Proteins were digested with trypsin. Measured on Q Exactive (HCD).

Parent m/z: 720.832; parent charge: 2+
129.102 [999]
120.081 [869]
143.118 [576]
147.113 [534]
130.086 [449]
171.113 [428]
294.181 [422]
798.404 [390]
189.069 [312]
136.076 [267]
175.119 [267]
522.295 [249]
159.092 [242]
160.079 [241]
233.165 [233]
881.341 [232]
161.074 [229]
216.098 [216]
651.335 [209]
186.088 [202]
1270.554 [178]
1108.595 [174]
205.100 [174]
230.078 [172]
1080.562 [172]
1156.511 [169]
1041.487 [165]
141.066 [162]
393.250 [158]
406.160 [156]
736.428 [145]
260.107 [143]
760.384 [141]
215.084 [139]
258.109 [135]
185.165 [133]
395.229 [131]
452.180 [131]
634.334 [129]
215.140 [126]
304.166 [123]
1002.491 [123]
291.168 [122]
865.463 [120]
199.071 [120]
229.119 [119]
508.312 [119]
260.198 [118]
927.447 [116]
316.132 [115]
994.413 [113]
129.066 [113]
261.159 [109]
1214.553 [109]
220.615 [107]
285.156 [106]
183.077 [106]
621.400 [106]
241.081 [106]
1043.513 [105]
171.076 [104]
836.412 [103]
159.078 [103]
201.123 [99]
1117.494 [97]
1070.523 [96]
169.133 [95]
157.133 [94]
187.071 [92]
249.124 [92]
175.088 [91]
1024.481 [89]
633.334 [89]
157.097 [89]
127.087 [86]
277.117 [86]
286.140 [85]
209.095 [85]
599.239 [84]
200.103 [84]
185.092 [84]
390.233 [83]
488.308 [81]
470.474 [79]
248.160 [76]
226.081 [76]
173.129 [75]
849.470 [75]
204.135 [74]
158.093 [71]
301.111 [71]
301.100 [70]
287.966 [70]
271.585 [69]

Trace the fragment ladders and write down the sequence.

The precursor m/z of 720.832 at charge 2+ translates to a neutral mass of 1439.649 Da.

y ladder (C-terminus first), start = water + proton (19.018):
y1 147.113: +128.095 = K
y2 294.181: +147.068 = F
y3 393.250: +99.069 = V
y4 522.295: +129.045 = E
y5 651.335: +129.040 = E
y6 798.404: +147.069 = F
y7 927.447: +129.043 = E
y8 1041.487: +114.040 = N
y9 1156.511: +115.024 = D
y10 1270.554: +114.043 = N
Last y ion to whole peptide (MH+): 170.10 = a mass that would fit A + V, or G + L/I

Start at 1.007 (a proton) and follow the b series from the N-terminus:
b2 171.113: +170.106 = a mass that would fit A + V, or G + L/I
b3 285.156: +114.043 = N

Putting the steps together: <gap 170.106>NDNEFEEVFK. This is not a full sequence.

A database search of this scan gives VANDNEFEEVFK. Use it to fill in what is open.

VA accounts for the 170.106 gap (calc. 170.106).
Its calculated mass is 1439.657 Da, and the precursor gives 1439.649.

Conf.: 90%
Matched peaks: 147.113 -> y1 | 294.181 -> y2 | 393.250 -> y3 | 522.295 -> y4 | 651.335 -> y5 | 798.404 -> y6 | 927.447 -> y7 | 1041.487 -> y8 | 1156.511 -> y9 | 1270.554 -> y10 | 171.113 -> b2 | 285.156 -> b3 | 129.102 -> y1-H2O | 130.086 -> y1-NH3 | 143.118 -> a2 | 406.160 -> EFE internal | 120.081 -> immonium F